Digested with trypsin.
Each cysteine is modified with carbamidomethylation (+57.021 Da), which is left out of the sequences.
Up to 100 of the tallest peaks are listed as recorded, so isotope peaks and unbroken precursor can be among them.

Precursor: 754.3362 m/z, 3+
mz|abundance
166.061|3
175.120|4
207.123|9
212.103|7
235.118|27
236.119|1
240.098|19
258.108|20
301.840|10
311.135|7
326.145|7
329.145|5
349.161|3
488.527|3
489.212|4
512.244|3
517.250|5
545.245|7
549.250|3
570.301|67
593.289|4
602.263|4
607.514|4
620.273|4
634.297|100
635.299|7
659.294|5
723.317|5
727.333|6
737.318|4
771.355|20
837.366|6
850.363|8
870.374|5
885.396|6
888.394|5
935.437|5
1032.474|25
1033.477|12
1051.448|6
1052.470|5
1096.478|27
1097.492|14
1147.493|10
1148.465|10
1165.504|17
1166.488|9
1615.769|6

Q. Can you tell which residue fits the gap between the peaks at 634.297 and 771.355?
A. Observed 137.058, residue mass 137.059, matched to histidine (H).

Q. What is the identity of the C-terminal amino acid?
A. R, arginine.

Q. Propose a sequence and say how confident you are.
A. EQAPHGGPGGYNPNNHPNM[+15.9949]TR
Conf.: very high, 99%

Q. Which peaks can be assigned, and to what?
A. 175.120 is y1 | 212.103 is y3^2 | 634.297 is y5 | 771.355 is y6 | 885.396 is y7 | 1096.478 is y9 | 258.108 is b2 | 329.145 is b3 | 620.273 is b6 | 888.394 is b10 | 1051.448 is b11 | 1165.504 is b12 | 570.301 is y5-CH4SO | 935.437 is y8-CH4SO | 240.098 is b2-H2O | 311.135 is b3-H2O | 545.245 is b5-H2O | 602.263 is b6-H2O | 659.294 is b7-H2O | 870.374 is b10-H2O | 1147.493 is b12-H2O | 1148.465 is b12-NH3 | 737.318 is b15-NH3^2 | 207.123 is PH-CO internal | 235.118 is PH internal | 326.145 is NPN internal | 349.161 is NHP internal | 489.212 is YNPN internal | 236.119 is PH internal 13C | 635.299 is y5 13C

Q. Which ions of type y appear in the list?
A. y1, y3, y5, y6, y7 and y9.

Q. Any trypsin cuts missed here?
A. Count: 0.

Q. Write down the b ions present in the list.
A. b2, b3, b6, b10, b11 and b12.

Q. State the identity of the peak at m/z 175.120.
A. The peak at m/z 175.120 belongs to y1, i.e. the last residue (R), charge 1+.